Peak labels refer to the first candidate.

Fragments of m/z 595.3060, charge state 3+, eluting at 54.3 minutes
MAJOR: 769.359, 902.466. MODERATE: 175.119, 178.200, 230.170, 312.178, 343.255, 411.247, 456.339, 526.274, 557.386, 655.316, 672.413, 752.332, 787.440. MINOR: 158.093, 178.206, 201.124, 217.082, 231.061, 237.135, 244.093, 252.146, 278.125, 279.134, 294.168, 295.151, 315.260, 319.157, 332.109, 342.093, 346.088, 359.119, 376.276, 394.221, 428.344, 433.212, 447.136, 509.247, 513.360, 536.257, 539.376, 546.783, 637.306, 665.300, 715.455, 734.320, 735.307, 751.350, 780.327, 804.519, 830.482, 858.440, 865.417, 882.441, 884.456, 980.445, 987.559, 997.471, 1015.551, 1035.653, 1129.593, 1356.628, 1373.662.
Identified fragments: {"y1+ +R": 175.119, "y2+ +H": 312.178, "y3+ +V": 411.247, "y4+ +D": 526.274, "y5+ +E": 655.316, "y6+ +N": 769.359, "y7+ +L": 882.441, "y8+ +D": 997.471, "b1+ +(tmt)-L": 343.255, "b2+ +L": 456.339, "b3+ +T": 557.386, "b4+ +D": 672.413, "b5+ +D": 787.440, "b6+ +D": 902.466, "b7+ +L": 1015.551, "b8+ +N": 1129.593, "b10+ +ED": 1373.662, "y1-NH3+": 158.093, "y2-H2O+": 294.168, "y2-NH3+": 295.151, "y3-NH3+": 394.221, "y4-NH3+": 509.247, "y5-H2O+": 637.306, "y5-H2O++": 319.157, "y6-H2O+": 751.350, "y6-NH3+": 752.332, "y7-NH3+": 865.417, "y7-NH3++": 433.212, "y8-NH3+": 980.445, "b3-H2O+": 539.376, "b6-H2O+": 884.456, "b10-NH3+": 1356.628, "a1+": 315.260, "a2+": 428.344, "a7+": 987.559, "int(TD)": 217.082, "int(DD)": 231.061, "int(VH)": 237.135, "int(NE)": 244.093, "int(TDD)": 332.109, "int(DDD)": 346.088, "int(NED)": 359.119, "int(TDDD)": 447.136, "cleaved tag": 230.170}
Leading candidate: (tmt)-LLTDDDLNEDVHR
Assignment confidence: almost certain, 99%
Modifications: a TMT 6/10/11-plex tag on the N-terminus
Chemical formula: C72[13C]4H123N20[15N]O28
Monoisotopic mass: 1782.8951 Da
Precursor error: +0.6 ppm
Backbone bonds with an ion: 12 of 12
Species: Mus musculus
Order taken from the database: none

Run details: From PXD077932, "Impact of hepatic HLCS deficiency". Source organism: Mus musculus. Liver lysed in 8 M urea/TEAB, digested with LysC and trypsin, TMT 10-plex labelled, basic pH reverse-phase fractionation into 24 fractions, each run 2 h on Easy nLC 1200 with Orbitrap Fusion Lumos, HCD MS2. The sample: run type: fraction series; material: liver; genotype: Hlcs floxed; time: 24 h fasted; tmt mix: eGFP-injected control and iCre-injected Hlcs liver knockout; fraction: 23. The digesting enzyme was trypsin. Mass spectrometer: Orbitrap Fusion Lumos. Fragmentation method: HCD.